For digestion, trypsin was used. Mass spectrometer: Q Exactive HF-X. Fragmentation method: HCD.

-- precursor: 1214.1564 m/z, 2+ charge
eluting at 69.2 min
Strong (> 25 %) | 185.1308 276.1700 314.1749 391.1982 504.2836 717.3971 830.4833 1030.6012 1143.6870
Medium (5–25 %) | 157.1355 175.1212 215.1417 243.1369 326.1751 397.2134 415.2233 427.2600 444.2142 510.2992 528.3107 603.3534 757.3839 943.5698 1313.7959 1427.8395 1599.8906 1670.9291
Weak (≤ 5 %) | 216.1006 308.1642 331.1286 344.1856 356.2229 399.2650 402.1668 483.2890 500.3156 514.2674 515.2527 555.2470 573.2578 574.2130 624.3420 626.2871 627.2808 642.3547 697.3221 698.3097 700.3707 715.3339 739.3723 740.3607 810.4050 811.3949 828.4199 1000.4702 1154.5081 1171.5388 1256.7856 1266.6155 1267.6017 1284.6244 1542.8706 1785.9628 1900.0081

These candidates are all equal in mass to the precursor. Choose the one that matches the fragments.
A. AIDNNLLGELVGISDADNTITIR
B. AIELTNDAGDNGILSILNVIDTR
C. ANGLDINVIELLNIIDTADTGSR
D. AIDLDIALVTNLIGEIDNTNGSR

AIELTNDAGDNGILSILNVIDTR, choice B.

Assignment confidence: 0.99
Ion assignments: 276.1700 y2 | 391.1982 y3 | 504.2836 y4 | 314.1749 b3 | 830.4833 y7 | 717.3971 y6 | 1030.6012 y9 | 1143.6870 y10 | 185.1308 b2 | 157.1355 a2 | 603.3534 y5 | 175.1212 y1 | 943.5698 y8 | 1599.8906 y15 | 427.2600 b4 | 528.3107 b5 | 1313.7959 y12 | 1427.8395 y13 | 757.3839 b7 | 326.1751 internal ELT-18 | 243.1369 internal IE | 1670.9291 y16 | 444.2142 internal LTND | 510.2992 b5-18 | 215.1417 internal LT | 331.1286 internal TND | 828.4199 b8 | 740.3607 b7-17 | 811.3949 b8-17 | 1171.5388 b12 | 344.1856 internal ELT | 399.2650 a4 | 1542.8706 y14 | 739.3723 b7-18 | 810.4050 b8-18 | 500.3156 a5 | 624.3420 b6-18 | 1154.5081 b12-17 | 1785.9628 y17 | 402.1668 internal TNDA | 1284.6244 b13 | 1267.6017 b13-17 | 356.2229 internal IEL | 1000.4702 b10 | 642.3547 b6 | 1900.0081 y18 | 700.3707 y6-17 | 216.1006 internal TN | 1266.6155 b13-18